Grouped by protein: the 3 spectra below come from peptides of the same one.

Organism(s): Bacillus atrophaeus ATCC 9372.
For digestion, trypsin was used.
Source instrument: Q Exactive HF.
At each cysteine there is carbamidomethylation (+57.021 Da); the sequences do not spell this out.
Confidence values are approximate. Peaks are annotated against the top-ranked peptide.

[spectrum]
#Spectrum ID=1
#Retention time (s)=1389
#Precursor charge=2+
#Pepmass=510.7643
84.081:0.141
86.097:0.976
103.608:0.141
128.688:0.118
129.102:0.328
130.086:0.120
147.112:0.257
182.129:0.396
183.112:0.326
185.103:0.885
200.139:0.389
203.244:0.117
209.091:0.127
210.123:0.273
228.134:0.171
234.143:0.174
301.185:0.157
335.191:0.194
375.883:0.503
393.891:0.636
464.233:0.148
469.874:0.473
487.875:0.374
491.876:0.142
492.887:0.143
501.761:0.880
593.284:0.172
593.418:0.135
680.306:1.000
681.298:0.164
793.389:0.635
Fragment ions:
147.112  y1 +K
234.143  y2 +S
335.191  y3 +T
464.233  y4 +E
680.306  y6 +SE
793.389  y7 +I
228.134  b2 +QV
129.102  y1-H2O
130.086  y1-NH3
210.123  b2-H2O
200.139  a2
501.761  p-H2O++
84.081  imm. K-NH3
86.097  imm. L/I
Suggested sequence: QVISEETSK
Confidence: 99%
Other contenders: none in contention

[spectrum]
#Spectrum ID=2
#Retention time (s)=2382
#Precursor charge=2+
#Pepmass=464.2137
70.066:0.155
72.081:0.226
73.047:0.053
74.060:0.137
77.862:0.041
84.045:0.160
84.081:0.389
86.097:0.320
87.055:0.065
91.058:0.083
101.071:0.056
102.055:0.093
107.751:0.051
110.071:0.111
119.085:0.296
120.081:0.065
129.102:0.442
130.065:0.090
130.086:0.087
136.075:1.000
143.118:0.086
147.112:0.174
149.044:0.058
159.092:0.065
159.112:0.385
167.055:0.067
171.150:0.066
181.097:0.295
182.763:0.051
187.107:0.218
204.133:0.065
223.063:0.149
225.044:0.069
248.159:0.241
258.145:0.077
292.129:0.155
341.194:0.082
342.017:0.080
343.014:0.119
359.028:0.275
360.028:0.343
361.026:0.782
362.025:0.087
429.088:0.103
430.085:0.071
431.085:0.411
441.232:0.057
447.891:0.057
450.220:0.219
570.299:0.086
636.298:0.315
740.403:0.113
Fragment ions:
147.112  y1 +K
248.159  y2 +T
450.220  y4 +SD
636.298  y5 +W
292.129  b2 +YQ
129.102  y1-H2O
130.086  y1-NH3
74.060  imm. T
84.045  imm. Q-NH3
84.081  imm. K-NH3
101.071  imm. Q
136.075  imm. Y
159.092  imm. W
Suggested sequence: YQWSDTK
Confidence: 98%
Other contenders: none in contention

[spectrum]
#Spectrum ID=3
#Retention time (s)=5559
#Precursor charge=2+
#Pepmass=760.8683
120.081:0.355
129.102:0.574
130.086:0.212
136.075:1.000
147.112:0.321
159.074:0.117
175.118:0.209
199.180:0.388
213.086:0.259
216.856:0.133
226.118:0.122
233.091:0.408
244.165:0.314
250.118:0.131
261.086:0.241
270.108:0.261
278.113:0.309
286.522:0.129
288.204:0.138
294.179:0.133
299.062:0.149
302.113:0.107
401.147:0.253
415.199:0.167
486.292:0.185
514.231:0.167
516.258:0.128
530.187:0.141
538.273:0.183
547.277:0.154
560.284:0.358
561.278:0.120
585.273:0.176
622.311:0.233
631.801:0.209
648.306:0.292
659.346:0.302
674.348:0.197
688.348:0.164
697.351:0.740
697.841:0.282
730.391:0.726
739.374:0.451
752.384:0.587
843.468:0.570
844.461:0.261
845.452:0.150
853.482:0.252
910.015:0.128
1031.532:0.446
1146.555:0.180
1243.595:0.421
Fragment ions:
147.112  y1 +K
244.165  y2 +P
560.284  y5 +AMN
659.346  y6 +V
730.391  y7 +A
843.468  y8 +I
1031.532  y10 +GM
1146.555  y11 +D
1243.595  y12 +P
622.311  y12++
278.113  b2 +YN
129.102  y1-H2O
130.086  y1-NH3
261.086  b2-NH3
530.187  b5-NH3
250.118  a2
213.086  int PD
270.108  int PDG
401.147  int PDGM
514.231  int PDGMI
136.075  imm. Y
Suggested sequence: YNPDGMIAVAMNPK
Confidence: 99%
Other contenders: none in contention

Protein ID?
serine-type D-Ala-D-Ala carboxypeptidase (BATR1942_05375, A0ABM5LW03).

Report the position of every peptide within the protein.
YNPDGMIAVAMNPK (241-254), QVISEETSK (460-468), YQWSDTK (576-582).

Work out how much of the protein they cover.
Sequence coverage: 30/639 residues, 5%.